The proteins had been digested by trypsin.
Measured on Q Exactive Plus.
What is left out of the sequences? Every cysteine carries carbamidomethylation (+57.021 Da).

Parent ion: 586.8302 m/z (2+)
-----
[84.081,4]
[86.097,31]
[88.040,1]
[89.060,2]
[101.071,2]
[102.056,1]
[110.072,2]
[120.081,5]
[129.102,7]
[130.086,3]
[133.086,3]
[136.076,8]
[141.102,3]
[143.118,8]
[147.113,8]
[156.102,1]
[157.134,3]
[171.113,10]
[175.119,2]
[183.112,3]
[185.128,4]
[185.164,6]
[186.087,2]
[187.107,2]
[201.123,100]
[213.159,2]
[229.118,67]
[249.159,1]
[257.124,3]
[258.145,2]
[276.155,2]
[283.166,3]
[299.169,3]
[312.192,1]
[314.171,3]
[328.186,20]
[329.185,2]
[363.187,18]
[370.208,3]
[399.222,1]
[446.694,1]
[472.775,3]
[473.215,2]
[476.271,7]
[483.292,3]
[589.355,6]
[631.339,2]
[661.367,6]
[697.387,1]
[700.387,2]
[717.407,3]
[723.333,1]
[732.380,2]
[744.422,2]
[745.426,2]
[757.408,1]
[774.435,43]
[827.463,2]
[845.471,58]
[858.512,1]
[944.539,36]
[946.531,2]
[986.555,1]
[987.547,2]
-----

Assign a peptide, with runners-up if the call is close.
1) DIVAGQLISEK - 0.99

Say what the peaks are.
ion	m/z
a2	201.123
b2	229.118
y8	845.471
y7	774.435
y9	944.539
L/I immonium	86.097
b3	328.186
y3	363.187
internal VA	171.113
internal VA-CO	143.118
y1	147.113
y4	476.271
y1-H2O	129.102
internal IV-CO	185.164
y5	589.355
K-NH3 immonium	84.081
internal GQL	299.169
internal AGQ	257.124
internal AGQL	370.208
y9^2	472.775
y1-NH3	130.086
y6	717.407
y2	276.155
y2-H2O	258.145
y8-H2O	827.463
internal IV	213.159
internal GQ	186.087
y6-NH3	700.387
Q immonium	101.071
y7-NH3	757.408
E immonium	102.056
b4	399.222
b7	697.387
a1	88.040